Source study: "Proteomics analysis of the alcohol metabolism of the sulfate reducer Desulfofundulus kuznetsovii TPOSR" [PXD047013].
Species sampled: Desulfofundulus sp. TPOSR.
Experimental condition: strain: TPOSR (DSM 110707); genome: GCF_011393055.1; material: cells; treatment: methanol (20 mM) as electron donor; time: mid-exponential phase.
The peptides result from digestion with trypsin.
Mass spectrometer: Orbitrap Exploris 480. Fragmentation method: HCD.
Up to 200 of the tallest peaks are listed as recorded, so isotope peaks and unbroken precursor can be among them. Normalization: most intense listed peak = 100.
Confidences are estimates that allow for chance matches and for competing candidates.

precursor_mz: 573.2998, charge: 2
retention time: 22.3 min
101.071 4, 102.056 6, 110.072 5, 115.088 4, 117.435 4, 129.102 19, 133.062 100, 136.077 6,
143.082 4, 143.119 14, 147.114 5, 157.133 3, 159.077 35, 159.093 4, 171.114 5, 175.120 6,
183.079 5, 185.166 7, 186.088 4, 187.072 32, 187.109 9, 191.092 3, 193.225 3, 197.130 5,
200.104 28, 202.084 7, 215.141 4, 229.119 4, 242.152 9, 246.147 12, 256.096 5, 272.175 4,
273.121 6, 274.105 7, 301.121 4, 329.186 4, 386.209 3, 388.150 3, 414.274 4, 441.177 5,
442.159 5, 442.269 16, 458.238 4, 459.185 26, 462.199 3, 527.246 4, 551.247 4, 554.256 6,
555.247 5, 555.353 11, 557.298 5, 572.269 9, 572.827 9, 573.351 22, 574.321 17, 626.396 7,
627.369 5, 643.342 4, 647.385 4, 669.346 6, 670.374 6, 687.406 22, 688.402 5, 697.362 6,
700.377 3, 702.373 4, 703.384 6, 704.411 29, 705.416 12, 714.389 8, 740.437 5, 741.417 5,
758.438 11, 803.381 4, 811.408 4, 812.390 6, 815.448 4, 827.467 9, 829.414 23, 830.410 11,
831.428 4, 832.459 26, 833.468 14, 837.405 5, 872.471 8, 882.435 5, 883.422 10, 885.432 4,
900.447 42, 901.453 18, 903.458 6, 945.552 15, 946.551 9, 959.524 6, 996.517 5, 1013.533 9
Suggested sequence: DASNALKEAIN (99%)
Mods: none
Molecular formula: C47H80N14O19
Theoretical neutral mass: 1144.5724 Da
Precursor mass error: +11.0 ppm
Backbone bonds with an ion: 8 of 10
Protein: Methyltransferase cognate corrinoid proteins (SAMN02745219_02135, A0A1M6HWI9)
Order not shown by the fragments: D1-A2, L6-K7
Fragment annotation: 102.06 (immonium E), 133.06 (y1), 159.08 (a2), 186.09 (NA internal), 187.07 (b2), 202.08 (SN internal), 229.12 (y2-NH3), 246.15 (y2), 256.10 (b3-H2O), 273.12 (ASN internal), 274.11 (b3), 329.19 (KEA internal), 386.21 (SNAL internal), 388.15 (b4), 441.18 (b5-H2O), 442.16 (b5-NH3), 442.27 (ALKE internal), 459.19 (b5), 554.26 (b6-H2O), 555.25 (b6-NH3), 557.30 (y5-NH3), 670.37 (y6-NH3), 687.41 (y6), 700.38 (b7), 740.44 (y7-H2O), 741.42 (y7-NH3), 758.44 (y7), 811.41 (b8-H2O), 812.39 (b8-NH3), 829.41 (b8), 830.41 (b8 M+1), 882.44 (b9-H2O), 883.42 (b9-NH3), 900.45 (b9), 901.45 (b9 M+1), 959.52 (y9), 996.52 (b10-NH3), 1013.53 (b10)